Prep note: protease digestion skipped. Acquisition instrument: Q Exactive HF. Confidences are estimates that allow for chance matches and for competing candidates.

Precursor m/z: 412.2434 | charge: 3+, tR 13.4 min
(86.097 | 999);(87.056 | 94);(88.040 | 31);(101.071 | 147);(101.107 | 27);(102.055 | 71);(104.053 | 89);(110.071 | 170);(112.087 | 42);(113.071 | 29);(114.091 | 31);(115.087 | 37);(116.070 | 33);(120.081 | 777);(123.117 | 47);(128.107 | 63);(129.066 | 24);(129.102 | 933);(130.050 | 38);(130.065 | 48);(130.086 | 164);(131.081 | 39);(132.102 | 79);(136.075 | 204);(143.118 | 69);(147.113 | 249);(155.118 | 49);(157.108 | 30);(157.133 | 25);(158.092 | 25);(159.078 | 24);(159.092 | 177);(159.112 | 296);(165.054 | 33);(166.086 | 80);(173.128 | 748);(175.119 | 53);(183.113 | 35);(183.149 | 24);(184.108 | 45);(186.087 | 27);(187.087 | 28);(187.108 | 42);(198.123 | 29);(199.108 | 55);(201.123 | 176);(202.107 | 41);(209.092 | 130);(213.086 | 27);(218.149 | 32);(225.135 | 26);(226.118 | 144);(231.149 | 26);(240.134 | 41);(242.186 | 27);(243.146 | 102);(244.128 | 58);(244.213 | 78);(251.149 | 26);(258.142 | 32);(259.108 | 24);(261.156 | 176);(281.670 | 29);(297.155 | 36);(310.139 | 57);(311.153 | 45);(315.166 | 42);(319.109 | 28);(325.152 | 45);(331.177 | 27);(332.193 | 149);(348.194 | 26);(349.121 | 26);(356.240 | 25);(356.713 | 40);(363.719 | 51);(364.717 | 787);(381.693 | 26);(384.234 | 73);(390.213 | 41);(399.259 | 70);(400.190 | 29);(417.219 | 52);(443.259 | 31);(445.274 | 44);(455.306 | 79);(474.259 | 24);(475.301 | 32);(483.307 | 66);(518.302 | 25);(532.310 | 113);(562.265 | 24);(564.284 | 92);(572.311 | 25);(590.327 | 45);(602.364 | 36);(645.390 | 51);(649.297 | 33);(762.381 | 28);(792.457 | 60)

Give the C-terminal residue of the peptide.
K = lysine.

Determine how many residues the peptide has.
Length: 11 residues.

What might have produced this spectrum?
TVNKFLSLANK (99%)

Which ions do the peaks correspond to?
- imm L/I, 86.097
- imm N, 87.056
- imm K, 101.107
- imm F, 120.081
- y1-18, 129.102
- y1-17, 130.086
- y2^2, 131.081
- y1, 147.113
- int AN-28, 158.092
- a2, 173.128
- b2-18, 183.113
- int AN, 186.087
- b2, 201.123
- y2-18, 243.146
- y2-17, 244.128
- y5-17^2, 258.142
- y2, 261.156
- b3-18, 297.155
- b3, 315.166
- y3, 332.193
- int NKF, 390.213
- b4, 443.259
- y4, 445.274
- y5, 532.310
- b5-18, 572.311
- b5, 590.327
- y6, 645.390
- y7, 792.457

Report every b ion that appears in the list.
b2, b3, b4 and b5.

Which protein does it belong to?
U3 small nucleolar RNA-associated protein NOL7 (NOL7, Q9UMY1), residues 207 to 217.

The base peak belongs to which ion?
That's imm L/I at m/z 86.097, in other words the immonium ion of leucine or isoleucine.

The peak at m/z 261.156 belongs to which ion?
m/z 261.156 is y2: the last 2 residues (NK), charge 1+.